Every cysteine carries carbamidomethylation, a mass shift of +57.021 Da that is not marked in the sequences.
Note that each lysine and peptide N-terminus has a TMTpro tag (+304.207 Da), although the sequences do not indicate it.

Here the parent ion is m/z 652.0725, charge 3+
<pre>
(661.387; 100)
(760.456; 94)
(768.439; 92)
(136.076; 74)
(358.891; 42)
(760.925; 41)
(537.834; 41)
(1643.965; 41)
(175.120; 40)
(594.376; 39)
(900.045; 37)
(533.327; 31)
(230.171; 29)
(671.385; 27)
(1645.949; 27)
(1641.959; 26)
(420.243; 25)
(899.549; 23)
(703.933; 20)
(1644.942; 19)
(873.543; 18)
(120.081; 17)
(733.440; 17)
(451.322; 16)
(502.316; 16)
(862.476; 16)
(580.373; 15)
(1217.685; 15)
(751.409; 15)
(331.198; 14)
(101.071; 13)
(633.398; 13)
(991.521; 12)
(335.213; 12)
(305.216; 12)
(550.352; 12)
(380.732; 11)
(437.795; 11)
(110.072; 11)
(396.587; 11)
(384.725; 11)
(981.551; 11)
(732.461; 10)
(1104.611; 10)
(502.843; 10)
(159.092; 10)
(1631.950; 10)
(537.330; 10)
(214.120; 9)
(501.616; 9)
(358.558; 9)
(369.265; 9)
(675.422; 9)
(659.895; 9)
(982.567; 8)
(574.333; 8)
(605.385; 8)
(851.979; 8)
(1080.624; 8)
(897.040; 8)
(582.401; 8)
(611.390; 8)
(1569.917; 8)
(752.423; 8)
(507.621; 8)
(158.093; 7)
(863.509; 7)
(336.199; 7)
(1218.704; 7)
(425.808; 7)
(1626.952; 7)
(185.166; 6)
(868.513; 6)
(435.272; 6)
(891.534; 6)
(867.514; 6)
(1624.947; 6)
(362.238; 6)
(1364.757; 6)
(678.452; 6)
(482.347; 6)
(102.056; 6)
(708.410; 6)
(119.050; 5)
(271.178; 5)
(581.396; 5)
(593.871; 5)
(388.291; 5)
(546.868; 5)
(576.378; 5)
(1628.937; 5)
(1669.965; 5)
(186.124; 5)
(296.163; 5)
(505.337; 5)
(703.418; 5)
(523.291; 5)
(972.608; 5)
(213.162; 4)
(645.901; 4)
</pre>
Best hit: KLLEEQGIFLR
Confidence: very high
Modified residues: only the fixed ones
Elemental formula: C78[13C]14H154N18[15N]4O23
Calculated mass: 1953.1908 Da
Error: +2.5 ppm
Bond coverage: 9 of 10
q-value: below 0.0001
Source protein: E3 ubiquitin-protein ligase UBR4 (Ubr4, A2AN08)
Protein positions: 3239-3249
Taxon: Mus musculus
Neutral mass: 1953.196 Da
Fragment matches: y1+ (175.120) | b7++ (703.933) | F immonium (120.081) | y6+ (733.440) | y7+ (862.476) | y10+ (1217.685) | Q immonium (101.071) | y8+ (991.521) | tag ion (305.216) | y9+ (1104.611) | b1++ (369.265) | b6++ (675.422) | y5+ (605.385) | b5++ (611.390) | y1-NH3+ (158.093) | b2++ (425.808) | y3+ (435.272) | b3++ (482.347) | E immonium (102.056) | y2-NH3+ (271.178) | b4++ (546.868)
Likely also present: DIQVIVNVPPTVQAR, charge 3, m/z 651.72; its peaks: b2+ (533.327) | y5+ (574.333) | b3+ (661.387) | y6+ (671.385) | b4+ (760.456) | y7+ (768.439) | y8+ (867.514) | b5+ (873.543) | b6+ (972.608) | y9+ (981.551) | y10+ (1080.624)

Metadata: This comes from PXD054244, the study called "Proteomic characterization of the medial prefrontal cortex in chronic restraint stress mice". The sample is from Mus musculus. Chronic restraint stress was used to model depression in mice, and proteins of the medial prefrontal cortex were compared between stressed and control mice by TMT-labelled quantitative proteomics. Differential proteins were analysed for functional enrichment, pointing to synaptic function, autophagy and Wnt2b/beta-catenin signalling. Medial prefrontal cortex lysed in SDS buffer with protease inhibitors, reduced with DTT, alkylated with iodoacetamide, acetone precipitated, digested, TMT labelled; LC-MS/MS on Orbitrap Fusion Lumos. Sample conditions: material: medial prefrontal cortex. The digest was prepared with trypsin. Instrument for these spectra: Orbitrap Fusion Lumos.